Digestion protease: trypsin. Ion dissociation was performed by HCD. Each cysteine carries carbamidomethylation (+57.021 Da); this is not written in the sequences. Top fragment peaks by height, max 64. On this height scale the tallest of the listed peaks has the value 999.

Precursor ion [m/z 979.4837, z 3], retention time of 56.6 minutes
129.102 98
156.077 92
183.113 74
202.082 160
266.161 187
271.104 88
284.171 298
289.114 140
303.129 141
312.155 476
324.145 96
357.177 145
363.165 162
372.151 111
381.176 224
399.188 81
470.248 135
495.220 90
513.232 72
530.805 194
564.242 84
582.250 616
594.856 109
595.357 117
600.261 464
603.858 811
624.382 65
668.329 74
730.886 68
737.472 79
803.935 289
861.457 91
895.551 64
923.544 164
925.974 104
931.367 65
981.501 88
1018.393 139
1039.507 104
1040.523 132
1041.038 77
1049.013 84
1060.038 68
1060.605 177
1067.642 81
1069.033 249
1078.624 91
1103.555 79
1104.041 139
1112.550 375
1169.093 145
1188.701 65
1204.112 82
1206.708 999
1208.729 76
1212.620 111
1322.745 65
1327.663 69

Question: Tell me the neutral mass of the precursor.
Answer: Neutral mass: 2935.429 Da; formula: (m/z − 1.00728) × 3.

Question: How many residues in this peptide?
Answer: 26 amino acid residues.

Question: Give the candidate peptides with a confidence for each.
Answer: (-17.03)-QVTSNSLSGTQEDGLDDPRLEKLWHK, confident

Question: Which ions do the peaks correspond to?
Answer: [(129.102, "y1-18"), (183.113, "a2"), (202.082, "internal SN"), (266.161, "y2-18"), (271.104, "internal SNS-18"), (284.171, "y2"), (289.114, "internal SNS"), (303.129, "internal TSN"), (312.155, "b3"), (324.145, "internal WH"), (381.176, "b4-18"), (399.188, "b4"), (470.248, "y3"), (495.220, "b5-18"), (513.232, "b5"), (582.250, "b6-18"), (594.856, "y9-18^2+"), (595.357, "y9-18^2+ 13C"), (600.261, "b6"), (603.858, "y9^2+"), (624.382, "internal PRLEK"), (803.935, "y13^2+"), (861.457, "y14^2+"), (925.974, "y15^2+"), (1040.523, "y17^2+"), (1060.038, "y18-18^2+"), (1069.033, "y18^2+"), (1103.555, "y19-18^2+"), (1104.041, "y19-17^2+"), (1112.550, "y19^2+"), (1169.093, "y20^2+"), (1188.701, "y9-18"), (1206.708, "y9"), (1212.620, "y21^2+")]